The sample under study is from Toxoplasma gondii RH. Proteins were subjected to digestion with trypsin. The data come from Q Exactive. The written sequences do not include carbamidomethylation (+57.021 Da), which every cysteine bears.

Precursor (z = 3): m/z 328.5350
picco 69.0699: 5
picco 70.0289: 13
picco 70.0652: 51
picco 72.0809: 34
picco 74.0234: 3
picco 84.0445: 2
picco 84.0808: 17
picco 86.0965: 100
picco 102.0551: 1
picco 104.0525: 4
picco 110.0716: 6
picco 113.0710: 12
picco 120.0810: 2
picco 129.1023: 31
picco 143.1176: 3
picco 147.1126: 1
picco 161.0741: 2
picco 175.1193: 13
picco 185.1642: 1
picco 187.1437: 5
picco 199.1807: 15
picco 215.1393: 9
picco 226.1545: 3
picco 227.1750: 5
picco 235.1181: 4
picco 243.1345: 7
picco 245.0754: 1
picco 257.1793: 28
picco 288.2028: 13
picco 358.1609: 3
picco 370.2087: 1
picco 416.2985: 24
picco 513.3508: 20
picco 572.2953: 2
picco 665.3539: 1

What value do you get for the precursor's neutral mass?
982.583 Da, where the mass equals 3 times (m/z − 1.00728).

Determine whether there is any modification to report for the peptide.
The answer is no.

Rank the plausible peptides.
1) ILEDPKLR: very strong

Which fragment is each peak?
70.0652 Imm-P, 84.0445 Imm-E-H2O, 84.0808 Imm-K-NH3, 86.0965 Imm-L/I, 102.0551 Imm-E, 175.1193 y1, 199.1807 a2, 215.1393 int. LE-CO, 226.1545 int. PK, 227.1750 b2, 243.1345 int. LE, 245.0754 int. ED, 257.1793 y4++, 288.2028 y2, 358.1609 int. LED, 370.2087 y6-H2O++, 416.2985 y3, 513.3508 y4

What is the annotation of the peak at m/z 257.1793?
The peak at m/z 257.1793 is the ion y4++, which here means the last 4 residues (PKLR), charge 2+.

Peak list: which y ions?
y1, y2, y3 and y4.

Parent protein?
Translation initiation factor eIF2B subunit gamma (BN1205_038040, A0A125YNU4), residues 287 to 294.